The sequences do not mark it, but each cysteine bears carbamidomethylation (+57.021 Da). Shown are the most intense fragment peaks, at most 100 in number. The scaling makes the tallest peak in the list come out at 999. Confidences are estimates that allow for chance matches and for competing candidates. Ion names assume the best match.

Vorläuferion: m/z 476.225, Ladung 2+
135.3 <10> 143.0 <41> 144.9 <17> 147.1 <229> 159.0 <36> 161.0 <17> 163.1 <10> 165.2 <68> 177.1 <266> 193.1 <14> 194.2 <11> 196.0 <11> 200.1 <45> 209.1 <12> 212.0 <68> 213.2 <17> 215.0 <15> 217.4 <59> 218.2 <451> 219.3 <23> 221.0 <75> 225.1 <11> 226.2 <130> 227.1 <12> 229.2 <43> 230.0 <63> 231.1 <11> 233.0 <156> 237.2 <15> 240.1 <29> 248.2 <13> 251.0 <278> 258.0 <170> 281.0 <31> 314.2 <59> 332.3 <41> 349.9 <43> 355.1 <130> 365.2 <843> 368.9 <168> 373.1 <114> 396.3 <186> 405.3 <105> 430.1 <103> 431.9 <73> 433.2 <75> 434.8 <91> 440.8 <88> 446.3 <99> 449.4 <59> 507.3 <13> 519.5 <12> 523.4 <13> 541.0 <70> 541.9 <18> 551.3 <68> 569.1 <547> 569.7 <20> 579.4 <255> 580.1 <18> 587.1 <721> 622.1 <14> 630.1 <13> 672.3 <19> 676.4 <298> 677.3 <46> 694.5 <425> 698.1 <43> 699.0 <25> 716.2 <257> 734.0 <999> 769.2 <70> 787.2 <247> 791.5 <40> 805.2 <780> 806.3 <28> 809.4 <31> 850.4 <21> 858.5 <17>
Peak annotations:
- 147.1: y1
- 218.2: y2
- 365.2: y3
- 579.4: y5
- 694.5: y6
- 809.4: y7
- 405.3: y7^2
- 143.0: b2
- 258.0: b3
- 373.1: b4
- 587.1: b6
- 734.0: b7
- 805.2: b8
- 200.1: y2-H2O
- 676.4: y6-H2O
- 396.3: y7-H2O^2
- 355.1: b4-H2O
- 569.1: b6-H2O
- 716.2: b7-H2O
- 787.2: b8-H2O
- 230.0: a3
- 806.3: b8+i
Putative peptide: (+27.99)-GGDDTLFAK
ID confidence: 0.90
Alternative assignments: none found
PTMs: formylation on the N-terminus | Chemical formula: C41H62N10O16 | Source protein: Large ribosomal subunit protein bL27 (rpmA, P05657) | Position in protein: 62-70 | Measured neutral mass: 950.435 Da | Residues the ladder does not order: G1-G2, T5-L6

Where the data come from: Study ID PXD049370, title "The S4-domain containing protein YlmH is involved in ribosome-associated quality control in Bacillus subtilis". Organism: Bacillus subtilis subsp. subtilis str. 168. Conditions of this sample: strain: 168; material: cells; medium: LB; extract: anti-FLAG affinity pull-down, in-gel tryptic digest. Protease for the digest: trypsin. Mass spectrometer used: Q Exactive Plus. Low-resolution MS/MS; allow 0.5 m/z on fragment masses.